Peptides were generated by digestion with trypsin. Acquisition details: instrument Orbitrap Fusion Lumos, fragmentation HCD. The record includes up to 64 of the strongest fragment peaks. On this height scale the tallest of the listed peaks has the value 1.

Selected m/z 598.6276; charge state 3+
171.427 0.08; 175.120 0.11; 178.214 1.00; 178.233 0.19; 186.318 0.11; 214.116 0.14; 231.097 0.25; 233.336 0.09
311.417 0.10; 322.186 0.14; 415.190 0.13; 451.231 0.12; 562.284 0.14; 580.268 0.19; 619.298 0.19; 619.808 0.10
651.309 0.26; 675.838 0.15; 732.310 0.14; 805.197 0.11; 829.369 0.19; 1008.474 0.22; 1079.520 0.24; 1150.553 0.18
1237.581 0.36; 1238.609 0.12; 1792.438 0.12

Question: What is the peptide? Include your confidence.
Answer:
1. GGVTEISAADK[GG]AEEFR [99%]

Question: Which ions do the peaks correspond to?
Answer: 1237.581: y(10) | 651.309: y(5) | 231.097: internal-TE | 1079.520: y(8) | 1008.474: y(7) | 580.268: y(4) | 619.298: y(10)++ | 1150.553: y(9) | 675.838: y(11)++ | 214.116: b(3) | 322.186: y(2) | 451.231: y(3) | 175.120: y(1)

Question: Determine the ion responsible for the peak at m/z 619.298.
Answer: m/z 619.298, ion y(10)++, the last 10 residues (SAADKAEEFR), charge 2+.

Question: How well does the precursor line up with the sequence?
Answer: The mass error is +1.0 ppm, as the calculated m/z is 598.6270.

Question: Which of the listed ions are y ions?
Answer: y1, y2, y3, y4, y5, y7, y8, y9, y10 and y11.